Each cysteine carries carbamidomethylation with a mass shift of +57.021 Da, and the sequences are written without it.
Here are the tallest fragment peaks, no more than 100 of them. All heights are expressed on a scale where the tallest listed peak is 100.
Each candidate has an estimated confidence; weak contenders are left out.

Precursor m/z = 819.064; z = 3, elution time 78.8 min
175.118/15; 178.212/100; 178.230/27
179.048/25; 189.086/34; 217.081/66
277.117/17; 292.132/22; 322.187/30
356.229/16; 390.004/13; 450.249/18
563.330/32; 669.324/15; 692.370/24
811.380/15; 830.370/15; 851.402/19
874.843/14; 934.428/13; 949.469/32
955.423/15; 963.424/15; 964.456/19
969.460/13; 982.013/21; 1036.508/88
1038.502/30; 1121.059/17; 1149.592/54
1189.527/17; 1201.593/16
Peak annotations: 175.118: y1 | 322.187: y2 | 450.249: y3 | 563.330: y4 | 692.370: y5 | 949.469: y7 | 1036.508: y8 | 1149.592: y9 | 982.013: y15^2+ | 217.081: b2 | 830.370: b7-H2O | 189.086: a2 | 277.117: EF internal | 356.229: K[+114.0429]L internal
What it could be:
1. SEFEQNLSEK[+114.0429]LSEQELQFR, secure, 99%
Molecular formula: C105H163N29O39; Calculated mass: 2454.1663 Da; Matched intensity: 53%; Backbone bonds with an ion: 10 of 18; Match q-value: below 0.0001; From protein: MICOS complex subunit MIC60 (IMMT, Q16891); Precursor neutral mass: 2454.170 Da; Stretches of unproven order: S1-E2, F3-E4, Q5-K10, E13-Q14

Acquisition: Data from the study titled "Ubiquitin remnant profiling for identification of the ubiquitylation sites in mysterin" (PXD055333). The sample was prepared from Homo sapiens. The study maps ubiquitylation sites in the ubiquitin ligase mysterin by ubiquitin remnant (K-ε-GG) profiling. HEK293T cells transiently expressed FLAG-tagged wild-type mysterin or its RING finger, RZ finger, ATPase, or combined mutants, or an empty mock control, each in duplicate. Experimental condition: strain: HEK293T; material: cells; genotype: mysterin RING finger mutant (H4014N) overexpression; extract: K-ε-GG ubiquitin remnant peptide enrichment. The proteins underwent trypsin digestion. For these measurements the instrument was Orbitrap Fusion Lumos and fragmentation was done by HCD.